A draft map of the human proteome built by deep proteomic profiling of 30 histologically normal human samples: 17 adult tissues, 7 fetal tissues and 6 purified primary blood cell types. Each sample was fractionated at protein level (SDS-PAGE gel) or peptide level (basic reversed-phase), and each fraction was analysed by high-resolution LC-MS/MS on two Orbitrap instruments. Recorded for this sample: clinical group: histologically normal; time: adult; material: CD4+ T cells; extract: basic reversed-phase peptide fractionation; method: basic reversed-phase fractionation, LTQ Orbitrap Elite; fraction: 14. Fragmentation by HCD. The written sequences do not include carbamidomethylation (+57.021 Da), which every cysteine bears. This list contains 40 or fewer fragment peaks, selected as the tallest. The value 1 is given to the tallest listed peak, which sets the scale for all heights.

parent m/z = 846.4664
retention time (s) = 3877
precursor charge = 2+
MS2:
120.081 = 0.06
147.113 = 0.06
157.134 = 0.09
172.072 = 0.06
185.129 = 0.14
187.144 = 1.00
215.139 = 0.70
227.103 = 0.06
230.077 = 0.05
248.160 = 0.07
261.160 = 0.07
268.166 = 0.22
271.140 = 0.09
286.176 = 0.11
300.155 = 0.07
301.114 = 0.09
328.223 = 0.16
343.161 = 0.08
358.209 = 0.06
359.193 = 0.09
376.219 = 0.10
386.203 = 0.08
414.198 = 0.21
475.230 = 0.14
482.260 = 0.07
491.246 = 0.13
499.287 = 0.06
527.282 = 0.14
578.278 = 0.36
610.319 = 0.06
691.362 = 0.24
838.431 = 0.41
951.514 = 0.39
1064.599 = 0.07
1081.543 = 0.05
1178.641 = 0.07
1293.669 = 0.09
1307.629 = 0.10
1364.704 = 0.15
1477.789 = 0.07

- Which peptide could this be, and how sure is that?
  - TIIADNIIFLSDQTK [confident, 99%]

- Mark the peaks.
  147.113 y1 +K; 248.160 y2 +T; 376.219 y3 +Q; 491.246 y4 +D; 578.278 y5 +S; 691.362 y6 +L; 838.431 y7 +F; 951.514 y8 +I; 1064.599 y9 +I; 1178.641 y10 +N; 1293.669 y11 +D; 1364.704 y12 +A; 1477.789 y13 +I; 215.139 b2 +TI; 328.223 b3 +I; 358.209 y3-H2O; 359.193 y3-NH3; 610.319 b6-H2O; 187.144 a2; 157.134 internal IA-CO; 185.129 internal IA; 230.077 internal DN; 261.160 internal IF; 300.155 internal IAD; 301.114 internal ADN; 343.161 internal DNI; 414.198 internal IADN; 120.081 immonium F

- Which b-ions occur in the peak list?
  b2 and b3.

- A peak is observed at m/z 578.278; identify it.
  The ion observed at m/z 578.278 is y5. It represents the last 5 residues (SDQTK), charge 1+.

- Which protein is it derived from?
  Single-stranded DNA-binding protein, mitochondrial (SSBP1, Q04837), residues 131 to 145.

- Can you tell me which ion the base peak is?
  The signal at m/z 187.144 is annotated a2: the first 2 residues (TI), charge 1+, minus CO.